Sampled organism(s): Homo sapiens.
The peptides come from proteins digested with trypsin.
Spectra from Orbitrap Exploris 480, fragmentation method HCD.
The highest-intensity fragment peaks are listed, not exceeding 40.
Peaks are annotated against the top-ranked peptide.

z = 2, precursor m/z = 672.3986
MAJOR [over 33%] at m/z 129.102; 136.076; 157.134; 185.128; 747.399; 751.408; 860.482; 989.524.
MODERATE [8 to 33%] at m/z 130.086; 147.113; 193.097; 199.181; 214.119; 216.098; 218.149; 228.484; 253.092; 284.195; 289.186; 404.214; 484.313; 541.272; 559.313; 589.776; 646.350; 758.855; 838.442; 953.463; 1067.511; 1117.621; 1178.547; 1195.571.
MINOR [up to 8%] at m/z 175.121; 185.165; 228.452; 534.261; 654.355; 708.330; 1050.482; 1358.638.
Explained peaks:
m/z 989.524: y9
m/z 747.399: y7
m/z 860.482: y8
m/z 559.313: y10++
m/z 1117.621: y10
m/z 646.350: y6
m/z 199.181: a2
m/z 484.313: b4
m/z 175.121: y1
Leading candidate: LLKEITGETALR (99%)
PTMs: none; Elemental formula: C59H106N16O19; Theoretical neutral mass: 1342.7820 Da; Precursor error: +0.5 ppm; Backbone bonds with an ion: 6 of 11; Protein's organism: Homo sapiens; Observed mass: 1342.783 Da
Apparently also in the isolation window: ALVNTTGYQNDSPLHDAAK (3+, m/z 672.33): y1 147.113, b2 185.128, y2 218.149, b3 284.195, y3 289.186, y4 404.214, y5 541.272, y6 654.355, y7 751.408, y8 838.442, y9 953.463, y10 1067.511, y11 1195.571, y12 1358.638